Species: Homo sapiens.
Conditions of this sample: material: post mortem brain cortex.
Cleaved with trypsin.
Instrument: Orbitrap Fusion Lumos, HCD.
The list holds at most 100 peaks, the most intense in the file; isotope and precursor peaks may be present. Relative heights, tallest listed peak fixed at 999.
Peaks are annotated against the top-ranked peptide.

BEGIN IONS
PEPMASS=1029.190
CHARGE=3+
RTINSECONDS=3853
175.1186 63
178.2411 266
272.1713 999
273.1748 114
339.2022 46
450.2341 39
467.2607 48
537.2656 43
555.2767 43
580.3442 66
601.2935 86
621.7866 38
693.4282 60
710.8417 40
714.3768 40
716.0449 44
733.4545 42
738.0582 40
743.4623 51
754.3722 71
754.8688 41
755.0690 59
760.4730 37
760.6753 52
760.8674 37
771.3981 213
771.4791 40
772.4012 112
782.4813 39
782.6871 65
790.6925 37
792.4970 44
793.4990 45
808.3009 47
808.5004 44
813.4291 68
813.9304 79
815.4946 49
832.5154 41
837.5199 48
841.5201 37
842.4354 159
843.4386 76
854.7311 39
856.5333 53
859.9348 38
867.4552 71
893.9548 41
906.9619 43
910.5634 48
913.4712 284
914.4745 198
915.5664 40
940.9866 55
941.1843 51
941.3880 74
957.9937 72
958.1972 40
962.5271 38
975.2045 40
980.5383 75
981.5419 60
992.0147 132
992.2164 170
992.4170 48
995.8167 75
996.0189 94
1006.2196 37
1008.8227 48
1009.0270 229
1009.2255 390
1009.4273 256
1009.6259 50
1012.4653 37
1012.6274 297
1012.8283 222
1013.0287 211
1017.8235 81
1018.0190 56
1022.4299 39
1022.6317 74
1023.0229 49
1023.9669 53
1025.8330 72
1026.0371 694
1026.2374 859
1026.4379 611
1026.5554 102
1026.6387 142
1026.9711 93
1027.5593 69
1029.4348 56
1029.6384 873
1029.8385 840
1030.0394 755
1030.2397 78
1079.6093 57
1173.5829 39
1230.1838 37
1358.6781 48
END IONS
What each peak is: 175.1186 = y1 +R, 272.1713 = y2 +P, 601.2935 = y5 +VDD, 714.3768 = y6 +L, 771.3981 = y7 +G, 842.4354 = y8 +A, 913.4712 = y9 +A, 1026.5554 = y10 +I, 1173.5829 = y11 +M[+15.9949], 1358.6781 = y13 +NA, 555.2767 = b6, 754.3722 = b8 +AQ, 867.4552 = b9 +L, 980.5383 = b10 +L, 1079.6093 = b11 +V, 537.2656 = b6-18, 962.5271 = b10-18, 339.2022 = internal PGLA, 467.2607 = internal PGLAQ, 580.3442 = internal PGLAQL, 273.1748 = y2 13C, 772.4012 = y7 13C, 843.4386 = y8 13C, 914.4745 = y9 13C, 981.5419 = b10 13C, 1027.5593 = y10 13C
What it could be:
1. ASEPGLAQLLVDQIYENAM[+15.9949]IAAGLVDDPR | 0.99
Modified residues: oxidation on M19; Elemental formula: C134H217N35O46S; Intensity explained: 25%; Residues the ladder does not order: A1-L6, A7-Q8, D12-E16, N17-A18, V25-D27